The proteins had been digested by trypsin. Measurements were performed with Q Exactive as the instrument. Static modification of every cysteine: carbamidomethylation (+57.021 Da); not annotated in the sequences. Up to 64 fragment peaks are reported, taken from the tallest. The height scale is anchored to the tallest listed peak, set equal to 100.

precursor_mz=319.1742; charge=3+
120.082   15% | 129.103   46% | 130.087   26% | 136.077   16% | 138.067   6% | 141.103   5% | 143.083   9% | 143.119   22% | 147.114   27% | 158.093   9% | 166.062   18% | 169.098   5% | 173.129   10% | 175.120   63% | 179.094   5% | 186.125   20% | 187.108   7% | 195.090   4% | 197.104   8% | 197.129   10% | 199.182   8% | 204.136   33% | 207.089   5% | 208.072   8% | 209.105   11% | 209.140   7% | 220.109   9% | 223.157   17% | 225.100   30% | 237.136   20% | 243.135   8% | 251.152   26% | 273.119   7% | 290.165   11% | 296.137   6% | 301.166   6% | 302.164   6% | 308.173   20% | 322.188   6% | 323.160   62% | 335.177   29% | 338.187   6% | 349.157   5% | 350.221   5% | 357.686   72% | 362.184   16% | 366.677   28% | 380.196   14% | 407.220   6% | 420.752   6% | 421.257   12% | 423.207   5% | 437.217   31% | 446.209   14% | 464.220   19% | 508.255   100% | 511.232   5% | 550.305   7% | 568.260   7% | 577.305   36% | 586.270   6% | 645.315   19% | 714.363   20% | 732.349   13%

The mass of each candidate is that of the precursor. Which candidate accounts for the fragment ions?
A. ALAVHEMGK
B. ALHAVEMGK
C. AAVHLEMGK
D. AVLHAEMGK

The answer is C, AAVHLEMGK.

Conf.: confident
Annotated peaks: 129.103 = y1-H2O, 130.087 = y1-NH3, 143.083 = b2, 147.114 = y1, 186.125 = y2-H2O, 187.108 = y2-NH3, 204.136 = y2, 308.173 = internal AVH, 335.177 = y3, 350.221 = internal VHL, 357.686 = y6²⁺, 362.184 = internal HLE-H2O, 380.196 = internal HLE, 407.220 = y7²⁺, 421.257 = internal AVHL, 446.209 = y4-H2O, 464.220 = y4, 577.305 = y5, 714.363 = y6